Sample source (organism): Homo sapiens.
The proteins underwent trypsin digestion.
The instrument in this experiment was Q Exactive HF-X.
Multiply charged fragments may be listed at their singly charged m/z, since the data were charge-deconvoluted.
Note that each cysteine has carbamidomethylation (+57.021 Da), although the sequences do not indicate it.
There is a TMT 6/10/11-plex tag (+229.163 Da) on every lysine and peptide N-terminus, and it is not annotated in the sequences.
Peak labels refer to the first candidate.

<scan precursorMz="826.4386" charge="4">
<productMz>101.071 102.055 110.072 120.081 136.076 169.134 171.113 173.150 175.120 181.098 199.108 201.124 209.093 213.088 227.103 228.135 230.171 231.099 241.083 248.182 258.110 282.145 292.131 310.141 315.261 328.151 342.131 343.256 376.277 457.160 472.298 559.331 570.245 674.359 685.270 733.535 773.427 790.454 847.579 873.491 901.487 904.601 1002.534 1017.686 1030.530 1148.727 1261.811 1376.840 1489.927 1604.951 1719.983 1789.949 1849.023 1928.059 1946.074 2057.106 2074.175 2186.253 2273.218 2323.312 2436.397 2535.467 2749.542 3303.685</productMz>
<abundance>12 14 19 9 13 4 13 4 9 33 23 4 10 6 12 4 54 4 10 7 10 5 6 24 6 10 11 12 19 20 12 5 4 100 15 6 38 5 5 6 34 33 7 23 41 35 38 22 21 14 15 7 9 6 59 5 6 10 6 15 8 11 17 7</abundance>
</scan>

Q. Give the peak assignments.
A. 674.359 -> b4+ | 1946.074 -> y13+ | 230.171 -> cleaved tag | 1030.530 -> b7+ | 1261.811 -> y7+ | 773.427 -> b5+ | 1148.727 -> y6+ | 901.487 -> b6+ | 904.601 -> y4+ | 181.098 -> int(PT-H2O) | 310.141 -> int(EPT-H2O) | 199.108 -> int(PT) | 1017.686 -> y5+ | 1376.840 -> y8+ | 1489.927 -> y9+ | 457.160 -> int(PEDD) | 376.277 -> y1+ | 685.270 -> int(PEDDLD) | 1719.983 -> y11+ | 102.055 -> E immonium | 1604.951 -> y10+ | 171.113 -> int(LG) | 343.256 -> b1+ | 101.071 -> Q immonium | 227.103 -> int(EP) | 472.298 -> b2+ | 342.131 -> int(PED) | 328.151 -> int(EPT) | 258.110 -> int(QE) | 209.093 -> int(EP-H2O) | 1849.023 -> y12+ | 1002.534 -> a7+ | 873.491 -> a6+ | 315.261 -> a1+ | 213.088 -> int(TE-H2O) | 1928.059 -> y13-H2O+ | 733.535 -> y2+ | 2273.218 -> y16+ | 2057.106 -> y14-H2O+ | 847.579 -> y3+ | 559.331 -> b3+ | 228.135 -> int(VQ) | 570.245 -> int(PEDDL) | 231.099 -> int(TE)

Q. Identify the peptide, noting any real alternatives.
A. IESDVQEPTEPEDDLDIMLGNKK
Conf.: high
Not ruled out: n/a

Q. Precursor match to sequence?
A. The deviation from the calculated m/z of 826.4375 is +1.4 ppm.

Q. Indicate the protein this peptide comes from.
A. Eukaryotic translation initiation factor 2 subunit 2 (EIF2S2, P20042), residues 103 to 125.

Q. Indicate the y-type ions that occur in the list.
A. y1, y2, y3, y4, y5, y6, y7, y8, y9, y10, y11, y12, y13 and y16.

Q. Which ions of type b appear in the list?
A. b1, b2, b3, b4, b5, b6 and b7.